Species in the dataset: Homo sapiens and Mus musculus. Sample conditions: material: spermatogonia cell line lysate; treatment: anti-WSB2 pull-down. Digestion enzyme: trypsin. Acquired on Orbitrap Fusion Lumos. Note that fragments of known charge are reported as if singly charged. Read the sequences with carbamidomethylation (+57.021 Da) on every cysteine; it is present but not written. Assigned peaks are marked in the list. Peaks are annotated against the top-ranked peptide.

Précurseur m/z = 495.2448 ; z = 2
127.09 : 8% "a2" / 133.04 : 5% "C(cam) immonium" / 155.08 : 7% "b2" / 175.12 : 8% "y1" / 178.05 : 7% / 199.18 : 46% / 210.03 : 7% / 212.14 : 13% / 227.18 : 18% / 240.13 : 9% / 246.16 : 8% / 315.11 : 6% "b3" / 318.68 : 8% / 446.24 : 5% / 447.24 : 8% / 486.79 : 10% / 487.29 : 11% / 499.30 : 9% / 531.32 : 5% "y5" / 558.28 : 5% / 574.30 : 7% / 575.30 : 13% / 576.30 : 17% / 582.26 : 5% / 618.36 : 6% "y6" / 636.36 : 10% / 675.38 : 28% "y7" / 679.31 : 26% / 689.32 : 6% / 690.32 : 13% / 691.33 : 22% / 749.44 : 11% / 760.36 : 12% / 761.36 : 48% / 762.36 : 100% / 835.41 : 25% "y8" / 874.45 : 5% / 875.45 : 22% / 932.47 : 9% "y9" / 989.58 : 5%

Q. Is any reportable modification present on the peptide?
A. No modifications to list.

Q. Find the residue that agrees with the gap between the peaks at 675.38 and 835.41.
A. The separation is 160.03, consistent with cysteine (C) with carbamidomethylation at residue mass 160.03.

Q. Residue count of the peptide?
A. Number of residues: 10.

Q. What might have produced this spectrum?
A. GPCGSLSGVR
Estimated confidence: firm, 99%